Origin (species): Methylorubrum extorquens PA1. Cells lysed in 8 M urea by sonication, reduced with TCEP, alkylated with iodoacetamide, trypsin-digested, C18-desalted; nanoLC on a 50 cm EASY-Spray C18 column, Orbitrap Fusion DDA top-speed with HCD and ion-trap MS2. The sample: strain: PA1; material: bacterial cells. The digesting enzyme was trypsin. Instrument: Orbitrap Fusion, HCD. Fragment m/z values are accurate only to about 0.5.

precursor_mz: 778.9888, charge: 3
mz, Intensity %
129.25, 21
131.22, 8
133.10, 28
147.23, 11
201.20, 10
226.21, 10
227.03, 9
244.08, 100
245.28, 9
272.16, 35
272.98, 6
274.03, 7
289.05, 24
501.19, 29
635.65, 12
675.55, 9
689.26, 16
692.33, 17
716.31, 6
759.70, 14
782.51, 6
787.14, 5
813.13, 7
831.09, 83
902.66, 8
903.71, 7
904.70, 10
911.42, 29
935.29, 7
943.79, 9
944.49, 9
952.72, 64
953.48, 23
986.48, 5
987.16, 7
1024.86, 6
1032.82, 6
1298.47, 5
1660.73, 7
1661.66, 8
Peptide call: (carb)-DIC(cam)PSAMGYHNQGHDSYDPK
How sure: outside chance
Other contenders: none
Measured neutral mass: 2333.945 Da
Assignments: 129.25 y1-H2O | 131.22 a1 | 147.23 y1 | 226.21 y2-H2O | 244.08 y2 or a2 | 272.16 b2 | 501.19 a4 or y13-NH3(3+) | 635.65 y17(3+) | 759.70 y13(2+) | 943.79 y17-H2O(2+) or y17-NH3(2+) | 952.72 y17(2+) | 1032.82 y18(2+)